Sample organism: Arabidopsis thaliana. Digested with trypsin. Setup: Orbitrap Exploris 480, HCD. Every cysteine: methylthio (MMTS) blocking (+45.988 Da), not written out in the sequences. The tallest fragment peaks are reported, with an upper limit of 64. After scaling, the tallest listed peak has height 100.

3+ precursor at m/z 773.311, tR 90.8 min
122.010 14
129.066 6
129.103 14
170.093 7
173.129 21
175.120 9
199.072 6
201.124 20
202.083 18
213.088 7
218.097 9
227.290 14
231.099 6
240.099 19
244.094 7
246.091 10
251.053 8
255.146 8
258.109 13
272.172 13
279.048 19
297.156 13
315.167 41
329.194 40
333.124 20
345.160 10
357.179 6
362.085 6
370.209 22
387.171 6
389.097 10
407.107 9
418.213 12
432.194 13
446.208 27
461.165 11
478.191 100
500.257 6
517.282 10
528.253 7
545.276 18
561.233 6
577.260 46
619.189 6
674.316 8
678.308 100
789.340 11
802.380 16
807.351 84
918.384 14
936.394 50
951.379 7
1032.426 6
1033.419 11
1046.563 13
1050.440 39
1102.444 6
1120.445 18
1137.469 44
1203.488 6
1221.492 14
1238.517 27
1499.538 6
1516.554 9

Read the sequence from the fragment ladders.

Neutral mass 2316.911 Da (precursor m/z 773.311, 3+).

In the y series, reading runs from the C-terminus and begins at water plus a proton (19.018):
y1 175.120: +156.102 = R
y2 272.172: +97.052 = P
y3 329.194: +57.022 = G
y4 478.191: +148.997 = C(+45.99)
y5 577.260: +99.069 = V
y6 678.308: +101.048 = T
y7 807.351: +129.043 = E
y8 936.394: +129.043 = E
y9 1050.440: +114.046 = N
y10 1137.469: +87.029 = S
y11 1238.517: +101.048 = T
y13 1516.554: +278.037 = a gap (could be C(+45.99) + E, in either order)
Mass difference, last y ion to MH+: 801.36 = an unresolved gap

b fragments, read from the N-terminus, starting with one proton (1.007):
b2 201.124: +200.117 = a gap (could be L/I + S, or T + V, in either order)
b3 315.167: +114.043 = N
b4 446.208: +131.041 = M
b5 545.276: +99.068 = V
b6 674.316: +129.040 = E
b7 802.380: +128.064 = Q
b8 951.379: +148.999 = C(+45.99)

Between the cleavages of b 951.379 and y 1238.517, by the precursor mass: 129.03 = E

Together the steps give [200.117]NMVEQCETSNEETVCGPR, with each open stretch written as its mass.

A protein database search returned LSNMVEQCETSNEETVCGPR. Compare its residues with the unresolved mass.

200.117 = LS (calculated 200.116)
Whole peptide: calculated 2316.915 Da, measured 2316.911.

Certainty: 0.99
Labelled peaks: {"175.120": "y1", "272.172": "y2", "329.194": "y3", "478.191": "y4", "577.260": "y5", "678.308": "y6", "807.351": "y7", "936.394": "y8", "1050.440": "y9", "1137.469": "y10", "1238.517": "y11", "1516.554": "y13", "201.124": "b2", "315.167": "b3", "446.208": "b4", "545.276": "b5", "674.316": "b6", "802.380": "b7", "951.379": "b8", "255.146": "y2-NH3", "461.165": "y4-NH3", "789.340": "y7-H2O", "918.384": "y8-H2O", "1032.426": "y9-H2O", "1033.419": "y9-NH3", "1120.445": "y10-NH3", "1221.492": "y11-NH3", "1499.538": "y13-NH3", "297.156": "b3-H2O", "528.253": "b5-NH3", "173.129": "a2", "418.213": "a4", "517.282": "a5", "202.083": "int. SN", "213.088": "int. ET-H2O", "218.097": "int. NM-CO", "231.099": "int. ET", "240.099": "int. EQ-H2O", "244.094": "int. NE", "246.091": "int. NM", "251.053": "int. CE-CO", "258.109": "int. EQ", "279.048": "int. CE", "333.124": "int. SNM", "345.160": "int. NMV", "357.179": "int. VEQ", "389.097": "int. EQC-H2O", "407.107": "int. EQC", "432.194": "int. SNMV"}